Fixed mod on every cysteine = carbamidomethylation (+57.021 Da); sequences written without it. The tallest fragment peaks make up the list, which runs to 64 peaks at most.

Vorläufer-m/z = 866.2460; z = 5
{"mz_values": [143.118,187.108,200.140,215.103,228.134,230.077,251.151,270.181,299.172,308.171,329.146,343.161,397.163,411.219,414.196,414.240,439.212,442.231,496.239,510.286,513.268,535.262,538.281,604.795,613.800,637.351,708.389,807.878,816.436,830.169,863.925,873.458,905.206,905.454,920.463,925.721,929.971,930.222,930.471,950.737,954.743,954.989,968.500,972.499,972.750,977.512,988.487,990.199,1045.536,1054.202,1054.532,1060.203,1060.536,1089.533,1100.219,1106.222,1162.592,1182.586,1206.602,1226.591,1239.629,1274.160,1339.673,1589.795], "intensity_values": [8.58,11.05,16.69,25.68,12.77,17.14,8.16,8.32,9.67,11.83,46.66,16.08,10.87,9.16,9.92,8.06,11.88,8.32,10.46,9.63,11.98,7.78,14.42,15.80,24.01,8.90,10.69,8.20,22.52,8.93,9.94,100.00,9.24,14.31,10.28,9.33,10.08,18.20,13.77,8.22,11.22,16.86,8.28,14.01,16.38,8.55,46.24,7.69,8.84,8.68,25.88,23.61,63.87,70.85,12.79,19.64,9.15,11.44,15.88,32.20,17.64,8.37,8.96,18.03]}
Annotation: 535.262 -> y4; 816.436 -> y7 +PLA; 873.458 -> y8 +G; 988.487 -> y9 +D; 1089.533 -> y10 +T; 1226.591 -> y11 +H; 613.800 -> y11^2; 1339.673 -> y12 +L; 1589.795 -> y26^2; 1060.203 -> y26^3; 1162.592 -> y29^3 +GLH; 215.103 -> b2 +VD; 329.146 -> b3 +N; 442.231 -> b4 +L; 513.268 -> b5 +A; 604.795 -> y11-H2O^2; 496.239 -> b5-NH3; 187.108 -> a2; 200.140 -> internal NL-CO; 228.134 -> internal NL; 230.077 -> internal DN; 251.151 -> internal LH; 270.181 -> internal AVV; 299.172 -> internal NLA; 308.171 -> internal GLH; 343.161 -> internal DNL; 414.196 -> internal DNLA; 439.212 -> internal MGLH; 1060.536 -> y26^3 iso1
Match: VDNLAVVMGLHPDYFTSFWRLHYLLLHTDGPLASSWR (confidence 90%)
Elemental formula: C203H296N52O52S
Matched intensity: 62%
Bond coverage: 13 of 36
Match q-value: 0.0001
Protein: Sestrin-2 (SESN2, P58004)
Position in protein: 76-112
Protein's organism: Homo sapiens

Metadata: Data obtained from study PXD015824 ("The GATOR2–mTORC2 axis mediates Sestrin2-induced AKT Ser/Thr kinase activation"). Sample origin: Homo sapiens. Sample details: strain: HepG2; material: cell lysate; extract: anti-Flag pull-down; time: 24 h after adenovirus. The peptides result from digestion with trypsin. Precursors were fragmented using HCD; instrument: Orbitrap Fusion.